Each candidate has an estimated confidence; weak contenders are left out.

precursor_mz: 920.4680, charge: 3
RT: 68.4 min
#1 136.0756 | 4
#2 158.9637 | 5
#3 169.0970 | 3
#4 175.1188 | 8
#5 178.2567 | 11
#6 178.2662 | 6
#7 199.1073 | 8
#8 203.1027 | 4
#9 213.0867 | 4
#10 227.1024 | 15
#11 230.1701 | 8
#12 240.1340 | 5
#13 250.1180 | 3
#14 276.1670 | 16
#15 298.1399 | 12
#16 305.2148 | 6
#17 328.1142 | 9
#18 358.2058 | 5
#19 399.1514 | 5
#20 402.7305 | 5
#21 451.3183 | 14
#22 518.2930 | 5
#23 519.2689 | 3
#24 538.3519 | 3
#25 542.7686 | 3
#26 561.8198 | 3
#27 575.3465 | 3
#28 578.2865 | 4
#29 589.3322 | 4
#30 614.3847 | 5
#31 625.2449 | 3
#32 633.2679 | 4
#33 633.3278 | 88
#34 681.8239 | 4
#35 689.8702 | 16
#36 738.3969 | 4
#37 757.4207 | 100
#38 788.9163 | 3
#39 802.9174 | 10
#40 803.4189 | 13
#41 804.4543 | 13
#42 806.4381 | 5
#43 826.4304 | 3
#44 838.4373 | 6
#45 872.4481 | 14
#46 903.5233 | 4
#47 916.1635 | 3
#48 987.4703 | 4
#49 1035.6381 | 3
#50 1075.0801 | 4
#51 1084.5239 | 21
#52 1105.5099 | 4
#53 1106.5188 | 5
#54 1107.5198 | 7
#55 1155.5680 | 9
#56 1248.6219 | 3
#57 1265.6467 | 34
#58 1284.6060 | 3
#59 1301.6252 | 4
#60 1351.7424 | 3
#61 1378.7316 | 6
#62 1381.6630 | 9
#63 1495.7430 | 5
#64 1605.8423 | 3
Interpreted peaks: 169.0970 internal-AP | 175.1188 y_1+ | 199.1073 internal-PE-CO | 213.0867 internal-PD | 227.1024 internal-PE | 240.1340 internal-PAA | 276.1670 y_2+ | 298.1399 internal-PEA | 305.2148 intact tag | 328.1142 internal-PDD | 399.1514 internal-APDD | 518.2930 y_4+ | 519.2689 b_6++ | 542.7686 y_10++ | 578.2865 y_11++ | 589.3322 y_5+ | 625.2449 internal-PEAPDD | 633.3278 b_8++ | 689.8702 b_9++ | 738.3969 b_10++ | 757.4207 y_7+ | 802.9174 b_11++ | 803.4189 b_11++ M+1 | 838.4373 b_12++ | 872.4481 y_8+ | 987.4703 y_9+ | 1084.5239 y_10+ | 1106.5188 y_20++ | 1155.5680 y_11+ | 1248.6219 b_8-NH3+ | 1265.6467 b_8+ | 1284.6060 y_12+ | 1378.7316 b_9+ | 1381.6630 y_13+
Proposed peptide: [TMTpro]-SRSELC[Carbamidomethyl]LDLPEAPDDPAALETR
Confidence in the match: confident
Formula: C110[13C]7H192N30[15N]2O42S | Theoretical neutral mass: 2758.3768 Da | Matched intensity: 75% | Bonds covered: 14 of 21 | Source protein: KN motif and ankyrin repeat domain-containing protein 2 (Kank2, Q8BX02) | Measured neutral mass: 2758.382 Da | Order not fixed by the main ion series: S1-R2, S3-C6, L7-D8, P16-A17, L19-E20

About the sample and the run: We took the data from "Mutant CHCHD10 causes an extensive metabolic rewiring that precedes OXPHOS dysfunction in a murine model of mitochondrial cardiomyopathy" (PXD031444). The sample comes from Mus musculus. Recorded for this sample: material: heart. Digestion: trypsin. Fragmentation by HCD; spectra measured on Orbitrap Fusion Lumos.